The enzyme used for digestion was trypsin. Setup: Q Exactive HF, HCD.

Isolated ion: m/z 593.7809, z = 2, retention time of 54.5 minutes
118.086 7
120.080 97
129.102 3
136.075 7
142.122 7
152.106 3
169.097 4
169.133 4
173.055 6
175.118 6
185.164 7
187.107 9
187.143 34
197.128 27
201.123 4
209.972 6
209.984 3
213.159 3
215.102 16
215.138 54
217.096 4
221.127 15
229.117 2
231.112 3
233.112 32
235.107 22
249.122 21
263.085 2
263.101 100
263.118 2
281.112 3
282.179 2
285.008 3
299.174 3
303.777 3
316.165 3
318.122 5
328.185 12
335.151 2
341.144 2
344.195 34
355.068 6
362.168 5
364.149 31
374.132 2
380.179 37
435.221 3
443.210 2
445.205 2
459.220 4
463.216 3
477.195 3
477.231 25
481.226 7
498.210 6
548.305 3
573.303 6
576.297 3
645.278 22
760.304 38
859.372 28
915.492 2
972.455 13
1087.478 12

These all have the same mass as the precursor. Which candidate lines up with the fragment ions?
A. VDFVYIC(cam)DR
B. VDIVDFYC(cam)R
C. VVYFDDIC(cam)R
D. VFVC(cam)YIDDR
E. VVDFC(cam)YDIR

B - VDIVDFYC(cam)R. How many b and y ions does each candidate match? 5 for A, 10 for B, 3 for C, 2 for D and 2 for E.

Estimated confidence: 99%
Assignments: 120.080 Imm-F | 760.304 y5+ | 859.372 y6+ | 645.278 y4+ | 215.102 b2+ | 972.455 y7+ | 328.185 b3+ | 1087.478 y8+ | 187.107 a2+ | 136.075 Imm-Y | 498.210 y3+ | 175.118 y1+ | 362.168 internal VDF | 318.122 y2-NH3+ | 443.210 internal DIVD | 335.151 y2+